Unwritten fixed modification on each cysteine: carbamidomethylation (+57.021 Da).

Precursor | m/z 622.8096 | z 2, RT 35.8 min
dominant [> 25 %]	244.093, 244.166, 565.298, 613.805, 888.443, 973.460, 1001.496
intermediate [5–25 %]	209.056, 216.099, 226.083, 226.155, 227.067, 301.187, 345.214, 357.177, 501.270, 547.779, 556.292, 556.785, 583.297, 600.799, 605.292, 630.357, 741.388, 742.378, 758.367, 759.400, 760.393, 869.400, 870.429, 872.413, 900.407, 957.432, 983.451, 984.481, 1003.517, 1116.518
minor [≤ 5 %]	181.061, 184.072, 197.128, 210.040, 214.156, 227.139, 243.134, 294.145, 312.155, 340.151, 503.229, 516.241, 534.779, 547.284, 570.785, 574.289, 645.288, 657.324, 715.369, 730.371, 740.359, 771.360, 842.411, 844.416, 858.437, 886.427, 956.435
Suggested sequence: DQLEERETPK
Probability correct: 99%
Mods: none; Formula: C51H85N15O21; Explained intensity: 67%; Taxon: Ruegeria pomeroyi; Precursor neutral mass: 1243.605 Da; Order taken from the database: P9-K10
What each peak is: 244.166 (y2) | 345.214 (y3) | 630.357 (y5) | 759.400 (y6) | 888.443 (y7) | 501.270 (y8 2+) | 565.298 (y9 2+) | 244.093 (b2) | 357.177 (b3) | 771.360 (b6) | 900.407 (b7) | 226.155 (y2-H2O) | 227.139 (y2-NH3) | 741.388 (y6-H2O) | 742.378 (y6-NH3) | 870.429 (y7-H2O) | 556.292 (y9-H2O 2+) | 556.785 (y9-NH3 2+) | 226.083 (b2-H2O) | 227.067 (b2-NH3) | 340.151 (b3-NH3) | 983.451 (b8-H2O) | 216.099 (a2) | 872.413 (a7) | 613.805 (p-H2O 2+) | 243.134 (int(LE)) | 516.241 (int(ERET))

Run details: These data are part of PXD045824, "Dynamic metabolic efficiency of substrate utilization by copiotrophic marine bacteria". Organisms in this study: Alteromonas macleodii and Ruegeria pomeroyi DSS-3. Sample conditions: strain: DSS-3; material: cells; medium: acetate. The proteins were cleaved with trypsin. Measured on Orbitrap Fusion.